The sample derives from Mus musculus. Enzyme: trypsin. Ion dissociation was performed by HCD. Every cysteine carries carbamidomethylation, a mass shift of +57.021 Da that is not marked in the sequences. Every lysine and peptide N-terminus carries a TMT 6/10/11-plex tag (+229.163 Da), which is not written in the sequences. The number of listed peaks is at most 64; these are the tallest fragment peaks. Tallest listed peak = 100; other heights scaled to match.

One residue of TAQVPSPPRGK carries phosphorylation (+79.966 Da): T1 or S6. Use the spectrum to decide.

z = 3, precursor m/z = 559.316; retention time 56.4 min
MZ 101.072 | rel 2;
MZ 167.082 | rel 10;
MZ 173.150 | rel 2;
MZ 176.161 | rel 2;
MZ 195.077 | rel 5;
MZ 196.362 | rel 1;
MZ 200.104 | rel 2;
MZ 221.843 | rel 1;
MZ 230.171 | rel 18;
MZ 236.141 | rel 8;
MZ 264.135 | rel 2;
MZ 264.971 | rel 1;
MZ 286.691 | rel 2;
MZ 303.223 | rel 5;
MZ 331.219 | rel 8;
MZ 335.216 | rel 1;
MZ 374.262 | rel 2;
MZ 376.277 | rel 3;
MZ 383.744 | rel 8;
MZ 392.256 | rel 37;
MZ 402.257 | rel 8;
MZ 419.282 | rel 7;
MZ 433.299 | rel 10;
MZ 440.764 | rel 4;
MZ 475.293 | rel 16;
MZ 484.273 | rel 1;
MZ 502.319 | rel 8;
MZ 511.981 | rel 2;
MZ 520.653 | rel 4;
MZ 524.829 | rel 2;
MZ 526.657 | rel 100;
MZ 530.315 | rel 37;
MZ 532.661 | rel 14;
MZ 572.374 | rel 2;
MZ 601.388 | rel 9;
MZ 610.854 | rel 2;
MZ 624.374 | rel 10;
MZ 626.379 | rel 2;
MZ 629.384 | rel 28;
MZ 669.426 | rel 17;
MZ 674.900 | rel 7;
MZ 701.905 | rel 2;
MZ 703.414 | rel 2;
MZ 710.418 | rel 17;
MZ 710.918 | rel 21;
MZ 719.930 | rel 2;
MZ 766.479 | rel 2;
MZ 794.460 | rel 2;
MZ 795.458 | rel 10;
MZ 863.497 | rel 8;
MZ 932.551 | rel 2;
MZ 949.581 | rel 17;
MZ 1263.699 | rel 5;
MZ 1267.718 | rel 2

A fit to b2 at 402.257, b3 at 530.315 and b4 at 629.384 is obtained with S6 and not with T1. The site is S6, and the peptide is written TAQVPS(ph)PPRGK.

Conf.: confident, 99%
Fragment annotation: 376.277: y1; 433.299: y2; 392.256: y5++; 331.219: b1; 402.257: b2; 530.315: b3; 629.384: b4; 572.374: y3-NH3; 286.691: y3-NH3++; 669.426: y4-NH3; 335.216: y4-NH3++; 766.479: y5-NH3; 383.744: y5-NH3++; 949.581: y7-H3PO4; 475.293: y7-H3PO4++; 524.829: y8-H3PO4++; 624.374: y10-H3PO4++; 795.458: b6-H3PO4; 303.223: a1; 374.262: a2; 502.319: a3; 601.388: a4; 526.657: prec-H3PO4+++; 200.104: AQ internal; 101.072: immonium Q; 230.171: intact tag